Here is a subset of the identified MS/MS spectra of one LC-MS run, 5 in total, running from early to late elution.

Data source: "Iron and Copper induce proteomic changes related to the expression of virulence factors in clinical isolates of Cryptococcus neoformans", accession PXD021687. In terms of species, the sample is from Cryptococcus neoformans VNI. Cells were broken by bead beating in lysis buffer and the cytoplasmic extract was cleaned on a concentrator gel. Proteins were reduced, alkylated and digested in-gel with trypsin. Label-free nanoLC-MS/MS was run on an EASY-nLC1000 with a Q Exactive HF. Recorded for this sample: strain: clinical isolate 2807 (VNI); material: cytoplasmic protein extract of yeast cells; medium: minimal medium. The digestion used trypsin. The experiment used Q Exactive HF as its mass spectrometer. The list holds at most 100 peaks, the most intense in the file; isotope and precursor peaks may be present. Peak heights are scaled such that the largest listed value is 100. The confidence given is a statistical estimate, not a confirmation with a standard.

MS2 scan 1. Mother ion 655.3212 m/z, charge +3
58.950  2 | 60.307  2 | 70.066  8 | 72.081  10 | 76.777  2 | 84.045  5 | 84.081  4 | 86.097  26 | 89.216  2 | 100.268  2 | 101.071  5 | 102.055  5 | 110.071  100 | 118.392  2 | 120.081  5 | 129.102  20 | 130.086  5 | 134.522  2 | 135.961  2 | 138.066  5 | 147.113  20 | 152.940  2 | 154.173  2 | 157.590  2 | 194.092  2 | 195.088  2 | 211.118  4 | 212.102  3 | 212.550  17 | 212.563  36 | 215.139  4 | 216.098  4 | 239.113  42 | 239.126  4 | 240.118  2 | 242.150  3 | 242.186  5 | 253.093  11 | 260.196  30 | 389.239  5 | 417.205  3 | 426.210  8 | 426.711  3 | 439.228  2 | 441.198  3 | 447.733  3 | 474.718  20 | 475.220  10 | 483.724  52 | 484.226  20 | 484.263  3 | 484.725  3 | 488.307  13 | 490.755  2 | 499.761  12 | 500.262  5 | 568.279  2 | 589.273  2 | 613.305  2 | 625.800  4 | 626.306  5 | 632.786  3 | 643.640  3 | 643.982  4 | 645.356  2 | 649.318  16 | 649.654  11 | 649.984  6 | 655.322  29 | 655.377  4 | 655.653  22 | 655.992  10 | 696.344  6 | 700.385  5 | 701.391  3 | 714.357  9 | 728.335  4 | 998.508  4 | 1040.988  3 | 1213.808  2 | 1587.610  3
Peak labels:
- 70.066: imm. P
- 72.081: imm. V
- 84.045: imm. E-18
- 84.081: imm. K-17
- 86.097: imm. L/I
- 101.071: imm. Q
- 102.055: imm. E
- 110.071: imm. H
- 120.081: imm. F
- 129.102: y1-18
- 130.086: y1-17
- 147.113: y1
- 211.118: a2
- 212.102: internal PN
- 215.139: internal TL
- 239.113: b2
- 240.118: b2 isotope
- 242.186: y2-18
- 253.093: internal HD
- 260.196: y2
- 389.239: y3
- 417.205: b7-18^2+
- 426.210: b7^2+
- 426.711: b7^2+ isotope
- 439.228: b4
- 441.198: internal PDVE
- 474.718: b8-18^2+
- 475.220: b8-18^2+ isotope
- 483.724: b8^2+
- 484.226: b8^2+ isotope
- 484.725: b8^2+ 2nd isotope
- 488.307: y4
- 490.755: y9-18^2+
- 499.761: y9^2+
- 500.262: y9^2+ isotope
- 589.273: b10^2+
- 625.800: y11^2+
- 626.306: y11^2+ isotope
- 632.786: b11^2+
- 649.318: prec-18^3+
- 649.654: prec-18^3+ isotope
- 649.984: prec-18^3+ 2nd isotope
- 655.322: prec^3+
- 655.653: prec^3+ isotope
- 655.992: prec^3+ 2nd isotope
- 696.344: b6-18
- 700.385: y6
- 701.391: y6 isotope
- 714.357: b6
- 998.508: y9
Best hit: HTLSFQHDPNSPDVELK (99%)
Precursor error: -0.9 ppm | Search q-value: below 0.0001 | Organism: Cryptococcus neoformans | Neutral mass: 1962.942 Da

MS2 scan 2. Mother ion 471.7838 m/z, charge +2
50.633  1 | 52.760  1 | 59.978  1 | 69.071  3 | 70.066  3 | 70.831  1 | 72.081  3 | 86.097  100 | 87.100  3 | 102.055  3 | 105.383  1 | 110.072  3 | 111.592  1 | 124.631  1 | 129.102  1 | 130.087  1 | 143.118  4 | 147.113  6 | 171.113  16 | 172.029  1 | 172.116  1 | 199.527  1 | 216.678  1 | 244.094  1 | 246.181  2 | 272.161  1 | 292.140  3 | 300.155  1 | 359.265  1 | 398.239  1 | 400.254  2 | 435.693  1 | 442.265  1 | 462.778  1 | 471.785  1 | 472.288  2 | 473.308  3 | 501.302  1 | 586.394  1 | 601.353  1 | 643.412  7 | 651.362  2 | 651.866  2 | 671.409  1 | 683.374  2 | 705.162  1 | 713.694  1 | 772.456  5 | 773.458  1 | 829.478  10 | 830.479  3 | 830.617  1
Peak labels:
- 72.081: imm. V
- 86.097: imm. L/I
- 87.100: imm. L/I isotope
- 102.055: imm. E
- 129.102: y1-18
- 130.087: y1-17
- 143.118: a2
- 147.113: y1
- 171.113: b2
- 172.116: b2 isotope
- 244.094: internal GEG
- 246.181: y2
- 272.161: a3
- 300.155: b3
- 359.265: y3
- 398.239: internal GINL
- 462.778: prec-18^2+
- 471.785: prec^2+
- 586.394: y5
- 643.412: y6
- 772.456: y7
- 773.458: y7 isotope
- 829.478: y8
- 830.479: y8 isotope
Best hit: IGEGINLVK (99%)
Precursor error: -1.6 ppm | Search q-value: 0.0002 | Organism: Cryptococcus neoformans | Neutral mass: 941.553 Da

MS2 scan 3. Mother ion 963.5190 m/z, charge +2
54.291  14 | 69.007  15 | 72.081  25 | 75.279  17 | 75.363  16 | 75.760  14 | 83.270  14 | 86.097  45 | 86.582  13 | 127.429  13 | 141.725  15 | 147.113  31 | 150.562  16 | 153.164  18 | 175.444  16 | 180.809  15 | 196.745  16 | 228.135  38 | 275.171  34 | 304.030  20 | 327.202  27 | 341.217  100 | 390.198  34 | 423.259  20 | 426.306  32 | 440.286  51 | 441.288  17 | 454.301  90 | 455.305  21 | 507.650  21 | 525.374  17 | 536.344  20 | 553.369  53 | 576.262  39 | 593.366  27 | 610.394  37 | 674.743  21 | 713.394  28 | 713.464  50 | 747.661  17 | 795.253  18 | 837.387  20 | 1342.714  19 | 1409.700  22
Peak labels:
- 72.081: imm. V
- 86.097: imm. L/I
- 147.113: y1
- 228.135: internal IN
- 275.171: y2
- 327.202: internal NLV
- 341.217: b3
- 390.198: y3
- 426.306: a4
- 440.286: internal INLV
- 441.288: internal INLV isotope
- 454.301: b4
- 455.305: b4 isotope
- 525.374: a5
- 536.344: b5-17
- 553.369: b5
- 576.262: y5
- 593.366: b6-17
- 610.394: b6
Best hit: LINLVGLAGASNVQGEDQK (90%)
Precursor error: +0.9 ppm | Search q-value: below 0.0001 | Organism: Cryptococcus neoformans | Neutral mass: 1925.023 Da

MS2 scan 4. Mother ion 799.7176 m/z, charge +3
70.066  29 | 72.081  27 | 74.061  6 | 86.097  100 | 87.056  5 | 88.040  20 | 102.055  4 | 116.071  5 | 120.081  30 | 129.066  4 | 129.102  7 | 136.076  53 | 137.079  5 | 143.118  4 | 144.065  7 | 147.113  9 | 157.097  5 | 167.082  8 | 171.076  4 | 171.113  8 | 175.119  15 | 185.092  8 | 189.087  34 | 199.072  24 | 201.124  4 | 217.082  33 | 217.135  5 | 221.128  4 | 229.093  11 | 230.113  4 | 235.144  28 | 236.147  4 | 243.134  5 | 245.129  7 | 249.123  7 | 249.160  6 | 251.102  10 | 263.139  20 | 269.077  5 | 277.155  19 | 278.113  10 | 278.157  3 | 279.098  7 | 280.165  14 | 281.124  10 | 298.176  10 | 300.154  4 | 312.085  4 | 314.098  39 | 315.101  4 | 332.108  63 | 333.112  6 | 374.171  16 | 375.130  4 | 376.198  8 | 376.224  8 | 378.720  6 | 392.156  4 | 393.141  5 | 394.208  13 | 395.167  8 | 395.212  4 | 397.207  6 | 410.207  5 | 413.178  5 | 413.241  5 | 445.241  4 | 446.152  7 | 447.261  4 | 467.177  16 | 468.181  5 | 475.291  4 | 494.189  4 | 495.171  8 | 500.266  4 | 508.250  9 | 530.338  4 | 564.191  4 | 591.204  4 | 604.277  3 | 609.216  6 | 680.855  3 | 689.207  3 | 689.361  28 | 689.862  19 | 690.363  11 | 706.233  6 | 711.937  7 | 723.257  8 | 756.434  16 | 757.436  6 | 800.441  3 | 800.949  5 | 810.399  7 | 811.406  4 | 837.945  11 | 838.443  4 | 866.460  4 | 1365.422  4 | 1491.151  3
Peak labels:
- 70.066: imm. P
- 74.061: imm. T
- 86.097: imm. L/I
- 87.056: imm. N
- 88.040: a1
- 102.055: imm. E
- 120.081: imm. F
- 136.076: imm. Y
- 137.079: imm. Y isotope
- 157.097: internal PS-28
- 167.082: internal PS-18
- 175.119: y1
- 185.092: internal PS
- 189.087: a2
- 199.072: b2-18
- 201.124: internal SI
- 217.082: b2
- 217.135: internal PF-28
- 221.128: internal FT-28
- 229.093: internal NN
- 245.129: internal PF
- 249.123: internal FT
- 251.102: internal DY-28
- 278.113: internal YN
- 279.098: internal DY
- 280.165: internal PSI-18
- 298.176: internal PSI
- 314.098: b3-18
- 315.101: b3-18 isotope
- 332.108: b3
- 333.112: b3 isotope
- 374.171: internal PFE
- 378.720: y6^2+
- 392.156: internal YNN
- 393.141: internal DYN
- 413.178: internal NNPS
- 445.241: internal SIPF
- 467.177: a4
- 468.181: a4 isotope
- 494.189: internal TDYN
- 495.171: b4
- 530.338: y4
- 591.204: b5-18
- 609.216: b5
- 689.361: y11^2+
- 689.862: y11^2+ isotope
- 690.363: y11^2+ 2nd isotope
- 706.233: b6-17
- 723.257: b6
- 756.434: y6
- 757.436: y6 isotope
- 837.945: y14^2+
- 838.443: y14^2+ isotope
Best hit: DTDYNNPSIPFEFTPENLKR (90%)
Precursor error: +1.0 ppm | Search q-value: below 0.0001 | Organism: Cryptococcus neoformans | Neutral mass: 2396.131 Da

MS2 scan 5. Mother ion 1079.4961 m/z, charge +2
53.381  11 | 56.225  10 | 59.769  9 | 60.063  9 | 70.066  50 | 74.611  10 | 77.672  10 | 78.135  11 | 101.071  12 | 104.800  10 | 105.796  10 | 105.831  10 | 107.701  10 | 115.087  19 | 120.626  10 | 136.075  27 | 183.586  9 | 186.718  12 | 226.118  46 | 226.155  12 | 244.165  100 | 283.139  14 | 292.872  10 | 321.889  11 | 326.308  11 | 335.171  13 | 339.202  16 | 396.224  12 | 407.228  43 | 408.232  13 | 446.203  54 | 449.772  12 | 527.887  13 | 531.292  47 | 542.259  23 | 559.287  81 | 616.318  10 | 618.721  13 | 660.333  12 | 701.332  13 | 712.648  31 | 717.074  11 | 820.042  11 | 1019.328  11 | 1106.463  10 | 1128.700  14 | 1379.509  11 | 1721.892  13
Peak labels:
- 70.066: imm. P
- 101.071: imm. Q
- 136.075: imm. Y
- 226.118: internal PQ
- 226.155: y2-18
- 244.165: y2
- 283.139: internal GPQ
- 339.202: internal PQI
- 396.224: internal GPQI
- 407.228: y3
- 408.232: y3 isotope
- 446.203: b4
- 531.292: a5
- 542.259: b5-17
- 559.287: b5
- 660.333: b6
- 701.332: y5
Best hit: YGPQITDFDVASYYMYPK (90%)
Precursor error: +0.5 ppm | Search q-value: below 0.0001 | Organism: Cryptococcus neoformans | Neutral mass: 2156.978 Da